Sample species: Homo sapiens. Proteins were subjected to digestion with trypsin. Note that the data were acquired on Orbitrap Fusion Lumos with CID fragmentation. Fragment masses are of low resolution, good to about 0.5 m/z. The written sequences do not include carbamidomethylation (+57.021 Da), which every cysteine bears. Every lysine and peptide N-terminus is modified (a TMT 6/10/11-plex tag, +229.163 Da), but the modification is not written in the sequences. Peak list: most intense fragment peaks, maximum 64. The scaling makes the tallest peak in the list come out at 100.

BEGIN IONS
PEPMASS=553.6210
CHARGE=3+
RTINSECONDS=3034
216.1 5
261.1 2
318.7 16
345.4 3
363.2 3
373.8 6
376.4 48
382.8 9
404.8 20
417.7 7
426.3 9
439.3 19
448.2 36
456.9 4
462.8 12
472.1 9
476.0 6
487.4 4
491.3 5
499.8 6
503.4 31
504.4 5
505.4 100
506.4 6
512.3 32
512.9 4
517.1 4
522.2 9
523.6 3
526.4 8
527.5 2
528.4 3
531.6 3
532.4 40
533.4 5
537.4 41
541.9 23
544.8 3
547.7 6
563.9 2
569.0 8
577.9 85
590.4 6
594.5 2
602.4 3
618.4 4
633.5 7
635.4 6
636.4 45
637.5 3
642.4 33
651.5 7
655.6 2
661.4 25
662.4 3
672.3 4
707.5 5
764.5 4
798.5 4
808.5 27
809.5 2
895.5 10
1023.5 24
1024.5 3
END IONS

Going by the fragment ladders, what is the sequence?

A precursor at m/z 553.6210 with charge 3+ means a neutral mass of 1657.841 Da.

y series, reading in from the C-terminus, initial value water plus a proton (19.018):
y1 376.4: +357.4 = K(+229.16)
y2 505.4: +129.0 = E
y3 636.4: +131.0 = M
y4 764.5: +128.1 = Q
Remaining mass between the last y ion and MH+: 894.3 = an unread stretch

The b series is read from the N-terminus and starts from a proton (1.007):
b(n) 532.4: +531.4 = an unread stretch
b(n) 661.4: +129.0 = E
b(n) 808.5: +147.1 = F
b(n) 895.5: +87.0 = S
b(n) 1023.5: +128.0 = Q
Last b -> MH+ - H2O (whole peptide): 617.3 = an unread stretch

So far the sequence reads <531.4>EFSQMEK, with masses in place of the unread parts.

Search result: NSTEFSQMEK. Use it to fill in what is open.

The gap of 531.4 is [TMT6plex]-NST, calculated 531.286.
The whole peptide comes to 1657.839 Da, against 1657.841 measured.

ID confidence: confident, 99%
Ions assigned: 376.4 (y1), 505.4 (y2), 636.4 (y3), 318.7 (y3^2), 764.5 (y4), 382.8 (y4^2), 426.3 (y5^2), 499.8 (y6^2), 532.4 (b3), 661.4 (b4), 808.5 (b5), 404.8 (b5^2), 895.5 (b6), 448.2 (b6^2), 1023.5 (b7), 512.3 (b7^2), 577.9 (b8^2), 642.4 (b9^2), 487.4 (y2-H2O), 618.4 (y3-H2O), 439.3 (b6-H2O^2), 503.4 (b7-H2O^2), 506.4 (y2 isotope), 533.4 (b3 isotope), 637.5 (y3 isotope), 662.4 (b4 isotope), 809.5 (b5 isotope), 1024.5 (b7 isotope)